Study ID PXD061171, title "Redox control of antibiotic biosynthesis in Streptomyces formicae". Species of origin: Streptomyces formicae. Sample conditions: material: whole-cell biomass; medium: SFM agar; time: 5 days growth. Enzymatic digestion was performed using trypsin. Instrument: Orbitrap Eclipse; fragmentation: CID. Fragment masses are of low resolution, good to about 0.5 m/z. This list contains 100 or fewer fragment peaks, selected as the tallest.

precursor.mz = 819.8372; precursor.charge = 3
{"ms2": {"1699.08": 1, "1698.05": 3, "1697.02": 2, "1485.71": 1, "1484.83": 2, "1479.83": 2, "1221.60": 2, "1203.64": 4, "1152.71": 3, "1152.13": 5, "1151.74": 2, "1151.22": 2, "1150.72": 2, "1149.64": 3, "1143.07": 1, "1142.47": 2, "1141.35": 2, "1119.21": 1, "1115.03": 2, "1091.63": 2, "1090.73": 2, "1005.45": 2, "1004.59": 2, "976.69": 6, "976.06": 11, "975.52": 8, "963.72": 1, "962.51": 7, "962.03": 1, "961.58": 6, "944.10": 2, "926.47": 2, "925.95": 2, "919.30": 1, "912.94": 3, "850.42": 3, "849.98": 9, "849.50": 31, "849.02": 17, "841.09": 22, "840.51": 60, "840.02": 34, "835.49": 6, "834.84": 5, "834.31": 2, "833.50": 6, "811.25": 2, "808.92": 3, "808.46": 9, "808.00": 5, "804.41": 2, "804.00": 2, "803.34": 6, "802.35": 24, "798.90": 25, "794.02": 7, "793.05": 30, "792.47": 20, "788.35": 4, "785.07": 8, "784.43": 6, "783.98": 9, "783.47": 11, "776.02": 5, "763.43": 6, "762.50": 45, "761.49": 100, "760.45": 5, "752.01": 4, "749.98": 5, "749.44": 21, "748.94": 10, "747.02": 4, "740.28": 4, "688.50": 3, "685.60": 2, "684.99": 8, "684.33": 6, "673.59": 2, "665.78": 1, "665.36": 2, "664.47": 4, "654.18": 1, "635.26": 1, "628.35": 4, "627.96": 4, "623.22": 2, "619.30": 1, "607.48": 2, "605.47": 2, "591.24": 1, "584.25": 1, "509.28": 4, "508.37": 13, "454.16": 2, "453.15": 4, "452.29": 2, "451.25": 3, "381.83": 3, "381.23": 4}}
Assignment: [+304.2071]-M[+15.9949]K[+304.2071]VSALLESLPGVGK[+304.2071]
ID confidence: confident, 99%
Formula: C92[13C]21H196N20[15N]6O30S
Mass error: +1.6 ppm
Neutral mass: 2456.490 Da
Assigned peaks: {"381.23": "y5²⁺", "451.25": "y1", "508.37": "y2", "509.28": "y2 M+1", "627.96": "b6²⁺", "664.47": "y4", "665.36": "y4 M+1", "749.44": "b8²⁺", "761.49": "y5", "762.50": "y5 M+1", "783.47": "b9-H2O²⁺", "792.47": "b9²⁺", "840.02": "b10-H2O²⁺", "849.50": "b10²⁺", "925.95": "b12²⁺", "961.58": "y7", "976.06": "b13²⁺", "1090.73": "y8", "1091.63": "y8 M+1", "1203.64": "y9"}